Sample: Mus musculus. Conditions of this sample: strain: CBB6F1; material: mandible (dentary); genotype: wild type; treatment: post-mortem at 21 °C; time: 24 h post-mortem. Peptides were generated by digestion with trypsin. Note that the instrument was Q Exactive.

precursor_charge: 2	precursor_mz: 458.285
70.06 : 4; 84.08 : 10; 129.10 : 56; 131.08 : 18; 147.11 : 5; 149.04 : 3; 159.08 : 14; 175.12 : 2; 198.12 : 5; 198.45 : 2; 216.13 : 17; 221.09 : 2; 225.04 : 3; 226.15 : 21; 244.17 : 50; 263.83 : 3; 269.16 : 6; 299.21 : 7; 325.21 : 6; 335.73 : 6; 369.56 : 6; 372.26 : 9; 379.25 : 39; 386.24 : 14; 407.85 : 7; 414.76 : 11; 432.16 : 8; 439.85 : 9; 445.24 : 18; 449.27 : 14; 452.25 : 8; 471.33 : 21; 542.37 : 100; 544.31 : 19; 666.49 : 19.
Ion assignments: 147.11 (y1 +K); 244.17 (y2 +P); 372.26 (y3 +K); 471.33 (y4 +V); 542.37 (y5 +A); 335.73 (y6^2+ +K); 379.25 (y7^2+ +S); 414.76 (y8^2+ +A); 159.08 (b2 +SA); 445.24 (b5 +SKA); 544.31 (b6 +V); 129.10 (y1-H2O); 226.15 (y2-H2O); 131.08 (a2); 449.27 (parent-H2O^2+); 198.12 (SK-H2O internal); 216.13 (SK internal); 299.21 (KAV internal); 386.24 (SKAV internal); 70.06 (imm P); 84.08 (imm K-NH3)
Suggested sequence: SASKAVKPK
Certainty: almost certain, 99%
Next best: none
Formula: C40H74N12O12; Theoretical neutral mass: 914.5549 Da; Share of listed intensity explained: 84%; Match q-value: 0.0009; From protein: Histone H1.2 (H1-2, P15864); Protein's organism: Mus musculus